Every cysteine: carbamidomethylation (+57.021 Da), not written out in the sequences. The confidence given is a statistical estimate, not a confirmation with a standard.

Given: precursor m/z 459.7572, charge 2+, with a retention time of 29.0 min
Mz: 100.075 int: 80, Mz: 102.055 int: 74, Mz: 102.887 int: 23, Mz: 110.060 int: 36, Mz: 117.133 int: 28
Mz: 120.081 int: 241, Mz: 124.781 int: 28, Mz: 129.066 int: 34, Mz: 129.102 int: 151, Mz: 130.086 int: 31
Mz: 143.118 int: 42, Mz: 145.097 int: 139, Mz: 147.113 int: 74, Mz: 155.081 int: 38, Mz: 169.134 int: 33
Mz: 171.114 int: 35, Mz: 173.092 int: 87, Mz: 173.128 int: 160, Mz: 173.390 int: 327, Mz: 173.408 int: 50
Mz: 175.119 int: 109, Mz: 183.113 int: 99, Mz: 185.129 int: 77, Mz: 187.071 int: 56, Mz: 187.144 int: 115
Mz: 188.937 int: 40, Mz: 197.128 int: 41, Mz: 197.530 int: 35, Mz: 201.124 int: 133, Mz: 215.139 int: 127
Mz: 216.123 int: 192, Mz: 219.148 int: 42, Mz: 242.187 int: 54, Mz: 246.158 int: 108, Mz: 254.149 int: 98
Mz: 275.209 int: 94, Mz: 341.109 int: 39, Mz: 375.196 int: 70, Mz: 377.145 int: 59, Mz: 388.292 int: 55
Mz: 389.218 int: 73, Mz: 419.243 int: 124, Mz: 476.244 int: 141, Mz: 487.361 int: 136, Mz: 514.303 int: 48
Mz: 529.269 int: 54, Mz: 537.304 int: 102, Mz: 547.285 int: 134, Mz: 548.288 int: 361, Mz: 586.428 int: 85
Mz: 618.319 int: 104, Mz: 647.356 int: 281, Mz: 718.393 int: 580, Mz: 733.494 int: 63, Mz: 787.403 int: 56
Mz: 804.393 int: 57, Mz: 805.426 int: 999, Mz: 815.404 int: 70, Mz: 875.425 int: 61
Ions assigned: 175.12 = y1 +R | 419.24 = y3 +ML | 548.29 = y4 +E | 647.36 = y5 +V | 718.39 = y6 +A | 805.43 = y7 +S | 201.12 = b2 +IS | 183.11 = b2-H2O | 254.15 = b3-H2O | 173.13 = a2 | 143.12 = int AV-CO | 171.11 = int AV | 102.06 = Imm-E
Candidate peptides: {"ISAVEMLR": 0.99}
Molecular formula: C39H71N11O12S
Calculated mass: 917.5004 Da
Precursor error: -0.6 ppm
Explained intensity: 45%
Organism: Ferrimicrobium acidiphilum
Measured neutral mass: 917.500 Da

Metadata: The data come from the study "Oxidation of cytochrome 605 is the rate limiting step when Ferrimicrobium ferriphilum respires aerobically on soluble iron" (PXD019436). Taxonomy: Ferrimicrobium acidiphilum DSM 19497. Recorded for this sample: run type: fraction series; strain: DSM 19497; material: cells; fraction: basic reverse phase fraction 09. Proteolytic enzyme: trypsin. Acquired on Orbitrap Fusion with HCD.